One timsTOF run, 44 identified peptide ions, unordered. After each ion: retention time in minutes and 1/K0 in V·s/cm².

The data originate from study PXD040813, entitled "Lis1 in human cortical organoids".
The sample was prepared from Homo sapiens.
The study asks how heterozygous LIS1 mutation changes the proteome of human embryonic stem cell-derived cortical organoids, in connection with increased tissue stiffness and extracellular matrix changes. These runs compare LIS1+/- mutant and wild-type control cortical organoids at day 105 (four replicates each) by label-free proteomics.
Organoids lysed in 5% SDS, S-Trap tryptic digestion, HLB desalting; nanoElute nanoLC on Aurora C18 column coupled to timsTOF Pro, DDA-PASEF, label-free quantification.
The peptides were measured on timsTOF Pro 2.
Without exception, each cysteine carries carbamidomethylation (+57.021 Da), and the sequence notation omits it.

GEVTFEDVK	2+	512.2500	28.3	0.825
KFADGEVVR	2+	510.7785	12.9	0.811
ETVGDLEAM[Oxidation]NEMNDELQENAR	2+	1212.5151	50.0	1.193
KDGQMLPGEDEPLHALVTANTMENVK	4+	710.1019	60.0	0.916
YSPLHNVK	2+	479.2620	10.0	0.816
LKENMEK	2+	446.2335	3.6	0.780
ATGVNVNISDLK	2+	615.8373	42.7	0.902
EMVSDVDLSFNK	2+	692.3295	51.1	0.939
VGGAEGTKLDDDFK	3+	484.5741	25.4	0.763
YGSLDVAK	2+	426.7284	18.6	0.770
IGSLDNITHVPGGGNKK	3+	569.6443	28.2	0.829
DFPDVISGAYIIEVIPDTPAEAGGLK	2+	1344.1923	101.1	1.296
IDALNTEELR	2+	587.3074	21.1	0.862
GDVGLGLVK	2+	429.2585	37.1	0.752
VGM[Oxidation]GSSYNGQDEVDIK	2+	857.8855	27.4	1.030
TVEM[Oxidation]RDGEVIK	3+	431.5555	11.3	0.746
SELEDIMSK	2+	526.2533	39.9	0.821
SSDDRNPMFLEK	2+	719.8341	27.7	0.937
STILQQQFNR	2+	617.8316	33.7	0.877
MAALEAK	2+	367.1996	10.5	0.709
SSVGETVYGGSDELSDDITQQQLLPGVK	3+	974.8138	68.5	1.047
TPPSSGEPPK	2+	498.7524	6.3	0.779
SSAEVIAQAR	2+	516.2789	14.5	0.810
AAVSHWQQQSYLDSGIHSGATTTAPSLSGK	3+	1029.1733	46.1	1.051
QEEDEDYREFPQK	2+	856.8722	21.6	1.037
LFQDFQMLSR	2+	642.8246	59.9	0.906
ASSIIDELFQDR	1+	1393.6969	71.2	1.537
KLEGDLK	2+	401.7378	4.4	0.734
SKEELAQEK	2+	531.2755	3.1	0.802
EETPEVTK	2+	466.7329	8.9	0.782
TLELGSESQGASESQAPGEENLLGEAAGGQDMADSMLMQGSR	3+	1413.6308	75.7	1.161
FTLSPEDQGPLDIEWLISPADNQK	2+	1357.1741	94.9	1.265
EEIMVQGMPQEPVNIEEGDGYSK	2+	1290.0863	59.6	1.234
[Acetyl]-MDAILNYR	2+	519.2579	68.8	0.842
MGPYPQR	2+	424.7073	11.7	0.719
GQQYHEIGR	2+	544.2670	6.4	0.848
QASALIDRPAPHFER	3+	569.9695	29.3	0.836
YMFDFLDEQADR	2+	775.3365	69.4	0.976
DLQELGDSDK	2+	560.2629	23.8	0.843
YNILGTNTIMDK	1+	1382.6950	52.4	1.542
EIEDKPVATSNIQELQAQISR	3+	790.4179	52.0	0.900
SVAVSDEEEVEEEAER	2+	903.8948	37.5	1.021
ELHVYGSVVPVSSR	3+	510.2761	40.4	0.763
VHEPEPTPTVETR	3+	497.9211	18.0	0.763